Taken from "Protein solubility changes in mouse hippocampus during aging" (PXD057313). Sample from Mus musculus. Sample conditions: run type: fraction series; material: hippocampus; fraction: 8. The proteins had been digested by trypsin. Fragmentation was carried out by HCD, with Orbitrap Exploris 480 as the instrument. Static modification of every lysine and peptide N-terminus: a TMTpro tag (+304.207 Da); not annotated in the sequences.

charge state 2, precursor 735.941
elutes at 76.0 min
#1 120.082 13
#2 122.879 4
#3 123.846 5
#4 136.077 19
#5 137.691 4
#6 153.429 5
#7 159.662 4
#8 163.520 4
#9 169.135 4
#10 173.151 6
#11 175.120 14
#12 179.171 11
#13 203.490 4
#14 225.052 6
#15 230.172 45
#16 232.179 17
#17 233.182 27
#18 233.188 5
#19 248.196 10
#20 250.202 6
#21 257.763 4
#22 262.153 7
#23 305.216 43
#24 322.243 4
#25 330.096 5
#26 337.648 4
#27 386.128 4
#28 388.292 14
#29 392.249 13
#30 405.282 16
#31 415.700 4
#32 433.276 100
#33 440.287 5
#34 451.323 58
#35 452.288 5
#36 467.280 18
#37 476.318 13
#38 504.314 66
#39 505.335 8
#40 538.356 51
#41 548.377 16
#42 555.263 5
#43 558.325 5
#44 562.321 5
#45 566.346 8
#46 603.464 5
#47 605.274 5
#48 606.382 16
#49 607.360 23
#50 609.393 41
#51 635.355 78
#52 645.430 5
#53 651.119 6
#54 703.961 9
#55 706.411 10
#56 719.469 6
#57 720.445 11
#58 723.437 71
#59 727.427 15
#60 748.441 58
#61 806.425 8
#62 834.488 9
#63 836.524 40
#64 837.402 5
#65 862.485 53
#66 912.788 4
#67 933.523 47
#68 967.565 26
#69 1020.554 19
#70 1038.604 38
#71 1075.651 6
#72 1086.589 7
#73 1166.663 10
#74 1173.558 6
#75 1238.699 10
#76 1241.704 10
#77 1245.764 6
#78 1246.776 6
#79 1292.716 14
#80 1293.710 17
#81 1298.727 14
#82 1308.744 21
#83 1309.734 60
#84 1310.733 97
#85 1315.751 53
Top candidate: QAMLNASK
Reliability: 99%
PTMs: only the fixed ones
Elemental formula: C51[13C]14H113N13[15N]4O18S
Intensity explained: 54%
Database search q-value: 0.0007
Source protein: Rho guanine nucleotide exchange factor 4 (Arhgef4, Q7TNR9)
Protein positions: 419-426
Measured neutral mass: 1469.867 Da
Stretches of unproven order: none
Assigned peaks: [(451.323, "y1"), (538.356, "y2"), (609.393, "y3"), (723.437, "y4"), (836.524, "y5"), (967.565, "y6"), (1038.604, "y7"), (433.276, "b1"), (504.314, "b2"), (635.355, "b3"), (748.441, "b4"), (862.485, "b5"), (933.523, "b6"), (1020.554, "b7"), (706.411, "y4-17"), (405.282, "a1"), (476.318, "a2"), (607.360, "a3"), (720.445, "a4"), (834.488, "a5"), (727.427, "precursor-17(2+)"), (305.216, "intact tag")]